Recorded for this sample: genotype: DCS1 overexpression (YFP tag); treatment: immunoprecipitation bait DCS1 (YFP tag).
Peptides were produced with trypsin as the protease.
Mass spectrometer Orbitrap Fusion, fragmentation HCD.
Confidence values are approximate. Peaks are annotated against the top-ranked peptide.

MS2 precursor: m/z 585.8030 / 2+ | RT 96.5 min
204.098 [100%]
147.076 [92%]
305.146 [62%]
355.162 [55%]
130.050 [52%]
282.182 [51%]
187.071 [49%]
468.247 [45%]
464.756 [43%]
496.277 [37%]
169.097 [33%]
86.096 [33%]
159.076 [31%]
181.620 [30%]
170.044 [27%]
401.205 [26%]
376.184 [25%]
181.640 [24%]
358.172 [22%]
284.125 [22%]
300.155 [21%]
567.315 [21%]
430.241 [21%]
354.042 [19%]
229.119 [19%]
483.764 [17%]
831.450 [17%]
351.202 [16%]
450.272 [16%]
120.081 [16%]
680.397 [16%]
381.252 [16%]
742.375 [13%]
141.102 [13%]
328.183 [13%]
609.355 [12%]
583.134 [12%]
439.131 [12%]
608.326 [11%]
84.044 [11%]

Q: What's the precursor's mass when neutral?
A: 1169.591 Da, obtained as 2 × (m/z − 1.00728).

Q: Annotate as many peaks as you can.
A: y1 +Q at 147.076, y2 +G at 204.098, y3 +T at 305.146, y4 +A at 376.184, b2 +DA at 187.071, b3 +P at 284.125, b4 +A at 355.162, b5 +L at 468.247, b6 +V at 567.315, y1-NH3 at 130.050, y4-H2O at 358.172, a2 at 159.076, int(AP-CO) at 141.102, int(AP) at 169.097, int(DL) at 229.119, int(PAL) at 282.182, int(DLA) at 300.155, int(PALV) at 381.252, int(DLAT) at 401.205, int(PALVD) at 496.277, imm(Q-NH3) at 84.044, imm(L/I) at 86.096

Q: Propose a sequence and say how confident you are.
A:
* DAPALVDLATGQ | 99%

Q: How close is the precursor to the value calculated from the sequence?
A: m/z (calc) = 585.8037; error = -1.2 ppm.